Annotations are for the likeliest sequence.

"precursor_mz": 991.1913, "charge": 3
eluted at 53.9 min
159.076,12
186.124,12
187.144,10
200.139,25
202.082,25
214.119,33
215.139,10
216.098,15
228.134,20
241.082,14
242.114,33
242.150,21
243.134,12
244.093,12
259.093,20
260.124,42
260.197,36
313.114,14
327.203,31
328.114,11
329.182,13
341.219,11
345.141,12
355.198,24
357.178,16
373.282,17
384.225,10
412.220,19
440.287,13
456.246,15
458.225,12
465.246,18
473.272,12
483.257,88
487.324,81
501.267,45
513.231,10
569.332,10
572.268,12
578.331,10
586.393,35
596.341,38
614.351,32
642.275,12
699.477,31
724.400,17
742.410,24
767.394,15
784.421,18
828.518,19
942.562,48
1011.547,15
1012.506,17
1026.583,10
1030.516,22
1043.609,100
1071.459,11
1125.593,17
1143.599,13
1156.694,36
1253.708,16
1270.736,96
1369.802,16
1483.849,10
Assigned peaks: b2 (159.08), int. NV-CO (186.12), y3 2+ (187.14), int. NL-CO (200.14), int. SN (202.08), int. NV (214.12), int. TL (215.14), int. QS (216.10), int. NL (228.13), int. EE-H2O (241.08), b3-H2O (242.11), int. IQ (242.15), int. LE (243.13), int. NE (244.09), int. EE (259.09), b3 (260.12), y2 (260.20), int. VNL (327.20), int. IQS (329.18), int. NLI (341.22), int. TNE (345.14), b4-H2O (355.20), int. NEL (357.18), y3 (373.28), b5-H2O (412.22), int. LVNL (440.29), int. NELV (456.25), int. LTNE (458.23), a6 (473.27), b6-H2O (483.26), y4 (487.32), b6 (501.27), y5 (586.39), b7-H2O (596.34), b7 (614.35), y6 (699.48), b8-H2O (724.40), b8 (742.41), y7 (828.52), y8 (942.56), b11-H2O (1012.51), y9-NH3 (1026.58), b11 (1030.52), y9 (1043.61), b12-H2O (1125.59), b12 (1143.60), y10 (1156.69), y11-NH3 (1253.71), y11 (1270.74), y12 (1369.80), y13 (1483.85)
Peptide call: TGTLGAIQSNSLEESNVNLTNELVNLIK
Estimated confidence: 0.99
Formula: C126H215N35O47
Monoisotopic mass: 2970.5510 Da
Precursor mass error: +0.4 ppm
Explained intensity: 89%
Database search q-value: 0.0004
Observed mass: 2970.552 Da
Order not fixed by the main ion series: T1-G2, L4-A6, S9-S11, E13-S15, I27-K28

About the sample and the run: Proteins were cut into peptides with trypsin. Fragmentation was carried out by HCD, with Orbitrap Fusion Lumos as the instrument.